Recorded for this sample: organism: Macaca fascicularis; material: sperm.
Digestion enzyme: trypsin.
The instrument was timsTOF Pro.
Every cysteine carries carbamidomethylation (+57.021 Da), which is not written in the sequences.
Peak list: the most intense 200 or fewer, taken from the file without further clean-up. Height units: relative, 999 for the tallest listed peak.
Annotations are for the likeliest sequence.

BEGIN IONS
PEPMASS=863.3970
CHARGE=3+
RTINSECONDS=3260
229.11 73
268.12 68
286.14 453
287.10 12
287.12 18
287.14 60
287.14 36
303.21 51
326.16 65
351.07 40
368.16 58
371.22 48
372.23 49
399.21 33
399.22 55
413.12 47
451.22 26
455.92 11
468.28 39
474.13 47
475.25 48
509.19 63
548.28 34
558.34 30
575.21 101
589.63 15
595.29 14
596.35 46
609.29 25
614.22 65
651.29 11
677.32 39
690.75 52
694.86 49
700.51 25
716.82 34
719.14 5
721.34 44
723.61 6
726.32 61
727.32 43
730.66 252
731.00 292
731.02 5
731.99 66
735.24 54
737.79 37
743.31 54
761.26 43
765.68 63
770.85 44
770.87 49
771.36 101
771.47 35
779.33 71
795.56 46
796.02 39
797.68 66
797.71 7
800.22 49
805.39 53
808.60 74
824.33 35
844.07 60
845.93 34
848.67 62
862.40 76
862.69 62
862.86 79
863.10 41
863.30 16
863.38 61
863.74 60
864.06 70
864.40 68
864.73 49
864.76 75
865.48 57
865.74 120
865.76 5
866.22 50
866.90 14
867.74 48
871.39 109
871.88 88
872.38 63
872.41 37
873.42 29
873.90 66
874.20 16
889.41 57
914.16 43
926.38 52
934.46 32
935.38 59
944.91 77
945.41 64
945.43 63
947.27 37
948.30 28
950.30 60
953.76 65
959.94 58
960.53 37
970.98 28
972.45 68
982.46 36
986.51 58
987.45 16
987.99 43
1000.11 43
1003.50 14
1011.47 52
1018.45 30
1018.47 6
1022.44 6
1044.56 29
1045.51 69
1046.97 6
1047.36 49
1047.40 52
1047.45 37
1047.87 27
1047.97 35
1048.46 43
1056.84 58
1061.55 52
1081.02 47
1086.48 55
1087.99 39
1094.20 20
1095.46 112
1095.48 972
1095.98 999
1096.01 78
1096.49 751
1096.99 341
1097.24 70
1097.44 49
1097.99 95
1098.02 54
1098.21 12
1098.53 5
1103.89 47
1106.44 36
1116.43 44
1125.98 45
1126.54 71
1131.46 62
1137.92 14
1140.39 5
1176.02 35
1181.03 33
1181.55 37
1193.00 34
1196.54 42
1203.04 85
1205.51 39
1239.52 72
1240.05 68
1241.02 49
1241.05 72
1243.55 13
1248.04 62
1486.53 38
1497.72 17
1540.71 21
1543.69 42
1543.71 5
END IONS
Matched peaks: 1095.98 = y18^2+i, 1095.48 = y18^2, 1096.49 = y18^2+2i, 286.14 = b3, 1096.99 = y18^2+3i, 871.39 = y14^2, 871.88 = y14^2+i, 944.91 = y15^2, 229.11 = b2, 779.33 = y12^2, 268.12 = b3-H2O, 945.41 = y15^2+i, 872.38 = y14^2+2i, 945.43 = y7-H2O, 287.14 = b3+i, 399.22 = b4, 1086.48 = y18-H2O^2, 303.21 = y2, 371.22 = a4, 1018.45 = y16^2, 1046.97 = y17^2
Likeliest peptide: DLGLPGFFPSQEHEATWEDERK
Probability: 90%
Modifications: none | Molecular formula: C116H166N30O38 | Monoisotopic mass: 2587.1979 Da | Matched intensity: 39% | Cleavages seen: 9 of 21 | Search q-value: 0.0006 | Neutral mass: 2587.169 Da